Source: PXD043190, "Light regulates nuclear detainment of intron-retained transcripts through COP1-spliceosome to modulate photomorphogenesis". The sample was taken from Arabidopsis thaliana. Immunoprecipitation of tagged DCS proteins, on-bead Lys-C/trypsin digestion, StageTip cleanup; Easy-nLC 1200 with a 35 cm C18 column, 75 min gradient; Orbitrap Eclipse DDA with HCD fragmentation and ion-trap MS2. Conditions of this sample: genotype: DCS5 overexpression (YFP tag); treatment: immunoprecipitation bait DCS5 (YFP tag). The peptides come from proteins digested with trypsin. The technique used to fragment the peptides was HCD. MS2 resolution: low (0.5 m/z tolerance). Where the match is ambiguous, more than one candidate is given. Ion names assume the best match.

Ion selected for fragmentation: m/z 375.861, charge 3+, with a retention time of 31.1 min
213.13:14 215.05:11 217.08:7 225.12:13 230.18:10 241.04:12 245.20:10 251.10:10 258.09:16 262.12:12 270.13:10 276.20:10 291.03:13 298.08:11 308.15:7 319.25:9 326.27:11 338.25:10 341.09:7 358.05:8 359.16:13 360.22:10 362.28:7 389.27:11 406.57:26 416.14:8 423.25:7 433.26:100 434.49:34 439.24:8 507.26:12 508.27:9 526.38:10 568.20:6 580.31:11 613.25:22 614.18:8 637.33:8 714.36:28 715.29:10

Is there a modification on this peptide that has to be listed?
No, none.

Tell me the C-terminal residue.
K, that is, lysine.

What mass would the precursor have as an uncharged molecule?
Multiplying (m/z − 1.00728) by 3 gives a neutral mass of 1124.561 Da.

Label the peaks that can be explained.
276.20 -> y2+, 389.27 -> y3+, 526.38 -> y4+, 613.25 -> y5+, 714.36 -> y6+, 258.09 -> b2+, 230.18 -> a2+, 614.18 -> y5+ 13C, 715.29 -> y6+ 13C

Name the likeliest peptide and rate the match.
WAGPTSHLEK 99%

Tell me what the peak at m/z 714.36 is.
That peak, m/z 714.36, is y6+: the last 6 residues (TSHLEK), charge 1+.

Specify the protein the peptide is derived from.
E3 ubiquitin-protein ligase KEG (KEG, Q9FY48), residues 1420 to 1429; number of other genes with the same peptide: 3.

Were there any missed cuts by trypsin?
Zero missed sites.

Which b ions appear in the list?
b2.